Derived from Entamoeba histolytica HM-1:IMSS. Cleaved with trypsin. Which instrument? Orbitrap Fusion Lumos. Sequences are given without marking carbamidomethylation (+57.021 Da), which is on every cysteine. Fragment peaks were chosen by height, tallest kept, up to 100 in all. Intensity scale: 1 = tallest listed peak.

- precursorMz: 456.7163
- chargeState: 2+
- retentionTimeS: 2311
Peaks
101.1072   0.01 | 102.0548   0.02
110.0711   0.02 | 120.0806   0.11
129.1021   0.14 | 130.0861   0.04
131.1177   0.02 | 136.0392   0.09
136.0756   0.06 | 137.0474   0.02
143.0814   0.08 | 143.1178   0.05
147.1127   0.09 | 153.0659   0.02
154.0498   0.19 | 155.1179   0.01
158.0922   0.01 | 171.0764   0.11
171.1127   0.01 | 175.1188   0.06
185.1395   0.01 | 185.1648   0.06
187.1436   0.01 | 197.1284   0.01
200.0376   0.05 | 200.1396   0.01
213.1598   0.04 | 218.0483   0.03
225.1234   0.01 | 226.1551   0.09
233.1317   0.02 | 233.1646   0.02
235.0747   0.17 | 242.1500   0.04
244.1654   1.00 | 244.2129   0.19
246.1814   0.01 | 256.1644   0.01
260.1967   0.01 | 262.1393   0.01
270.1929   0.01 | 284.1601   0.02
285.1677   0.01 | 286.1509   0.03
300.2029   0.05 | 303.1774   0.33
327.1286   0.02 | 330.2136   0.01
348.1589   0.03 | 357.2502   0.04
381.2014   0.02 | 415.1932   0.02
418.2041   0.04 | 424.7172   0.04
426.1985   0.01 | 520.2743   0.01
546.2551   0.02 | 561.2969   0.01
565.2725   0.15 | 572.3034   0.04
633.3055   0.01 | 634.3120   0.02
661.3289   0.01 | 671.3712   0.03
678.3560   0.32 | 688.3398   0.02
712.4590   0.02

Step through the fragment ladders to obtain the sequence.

The precursor, m/z 456.7163 with charge state 2+, has neutral mass 911.418 Da.

y ladder from the C-terminus, baseline water + proton = 19.018:
y1 175.1188: +156.1010 = R
y2 303.1774: +128.0586 = Q
y3 418.2041: +115.0267 = D
y4 565.2725: +147.0684 = F
y5 678.3560: +113.0835 = L/I
What remains between the final y ion and the whole peptide (MH+)? 234.07 = maybe M(+15.99) + S; order not shown

b series, reading in from the N-terminus, initial value a proton (1.007):
b2 235.0747: +234.0674 = maybe M(+15.99) + S; order not shown
b3 348.1589: +113.0842 = L/I

Putting the steps together: {234.0674}LFDQR. This is not a full sequence. Mass does not tell L from I, so L stands for either.

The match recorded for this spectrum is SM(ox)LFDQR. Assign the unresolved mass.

234.0674: SM(ox), 234.067 by calculation
Its calculated mass is 911.417 Da, and the precursor gives 911.418.

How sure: 0.99
Marked peaks:
ion	m/z
Imm-F	120.0806
y1-NH3	158.0922
b2-CH4SO	171.0764
y1	175.1188
b2	235.0747
b3-CH4SO	284.1601
y2-H2O	285.1677
y2-NH3	286.1509
y2	303.1774
b3	348.1589
y3	418.2041
precursor-CH4SO²⁺	424.7172
b5-CH4SO	546.2551
y4	565.2725
y5-NH3	661.3289
y5	678.3560